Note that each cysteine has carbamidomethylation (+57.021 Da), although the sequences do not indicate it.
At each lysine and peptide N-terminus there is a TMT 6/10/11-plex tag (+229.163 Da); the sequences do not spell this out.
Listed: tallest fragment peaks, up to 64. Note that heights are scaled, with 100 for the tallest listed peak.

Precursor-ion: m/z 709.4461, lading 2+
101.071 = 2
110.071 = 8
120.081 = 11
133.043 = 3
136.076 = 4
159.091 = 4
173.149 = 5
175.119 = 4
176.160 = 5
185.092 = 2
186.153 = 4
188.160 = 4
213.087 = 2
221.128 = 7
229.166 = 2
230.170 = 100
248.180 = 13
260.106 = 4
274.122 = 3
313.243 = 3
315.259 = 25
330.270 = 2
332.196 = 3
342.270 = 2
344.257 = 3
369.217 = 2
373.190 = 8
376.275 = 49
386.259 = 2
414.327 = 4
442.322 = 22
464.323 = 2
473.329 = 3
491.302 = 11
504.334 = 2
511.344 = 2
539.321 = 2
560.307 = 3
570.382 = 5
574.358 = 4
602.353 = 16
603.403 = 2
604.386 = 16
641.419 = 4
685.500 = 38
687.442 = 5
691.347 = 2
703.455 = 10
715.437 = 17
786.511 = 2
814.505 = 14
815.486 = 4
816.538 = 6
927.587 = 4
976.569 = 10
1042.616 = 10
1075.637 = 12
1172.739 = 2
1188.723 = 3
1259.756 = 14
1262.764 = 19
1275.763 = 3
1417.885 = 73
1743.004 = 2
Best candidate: IVCLVLDK (prob. 99%)
Calculated mass: 1416.8780 Da
Bonds covered: 7 of 7
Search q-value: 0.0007
Measured neutral mass: 1416.878 Da
Residues whose order the peaks leave open: none
What each peak is: C(cam) immonium 133.043 | tag ion 230.170 | a1 315.259 | int. VCL 373.190 | y1 376.275 | a2 414.327 | b2 442.322 | y2 491.302 | a3 574.358 | b3 602.353 | y3 604.386 | a4 687.442 | y4 703.455 | b4 715.437 | a5 786.511 | b5 814.505 | y5 816.538 | b6 927.587 | y6 976.569 | b7 1042.616 | y7 1075.637 | parent 1417.885

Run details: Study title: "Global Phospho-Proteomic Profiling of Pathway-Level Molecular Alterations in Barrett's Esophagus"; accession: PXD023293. Species of origin: Homo sapiens. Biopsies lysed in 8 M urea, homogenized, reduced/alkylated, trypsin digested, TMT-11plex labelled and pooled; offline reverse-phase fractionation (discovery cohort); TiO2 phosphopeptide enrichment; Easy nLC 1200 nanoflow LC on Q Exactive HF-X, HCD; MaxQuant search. For digestion, trypsin was used. Tandem mass spectra were obtained on Q Exactive HF-X. These are deconvoluted peaks, so an ion of higher charge, the precursor included, can appear at its 1+ m/z.